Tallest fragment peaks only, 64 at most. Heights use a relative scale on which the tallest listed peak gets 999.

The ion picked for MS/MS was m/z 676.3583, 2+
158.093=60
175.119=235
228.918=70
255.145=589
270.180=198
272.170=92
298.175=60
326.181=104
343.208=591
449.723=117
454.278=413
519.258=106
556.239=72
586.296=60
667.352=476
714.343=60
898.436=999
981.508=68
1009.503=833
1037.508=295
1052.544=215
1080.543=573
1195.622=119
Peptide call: [+27.9949]-LGVRPSQGGEAPR, probable
Theoretical neutral mass: 1350.7004 Da; Mass error: +1.2 ppm; Explained intensity: 97%; Bond coverage: 7 of 12; Source protein: Fibronectin (FN1, P02751); Position in protein: 1117-1129; Observed mass: 1350.702 Da; Order not shown by the fragments: L1-V3, P5-S6, G8-E10
Assignments:
175.119,y1
272.170,y2
343.208,y3
586.296,y6
714.343,y7
898.436,y9
449.723,y9 2+
298.175,b3
454.278,b4
1009.503,b10
1080.543,b11
158.093,y1-NH3
255.145,y2-NH3
326.181,y3-NH3
1037.508,y10-NH3
519.258,y10-NH3 2+
270.180,a3
981.508,a10
1052.544,a11
667.352,precursor-H2O 2+
556.239,int. PSQGGE

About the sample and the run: Organism: Homo sapiens. Sample conditions: strain: adipose tissue-derived mesenchymal stem cells (passage 4); material: small extracellular vesicles from culture supernatant; treatment: interferon gamma pre-conditioning; medium: serum-free advanced DMEM with GlutaMAX; time: 48 h conditioning; extract: ultracentrifugation-enriched small extracellular vesicles, tryptic digest. Digestion: trypsin. Measured on Q Exactive HF.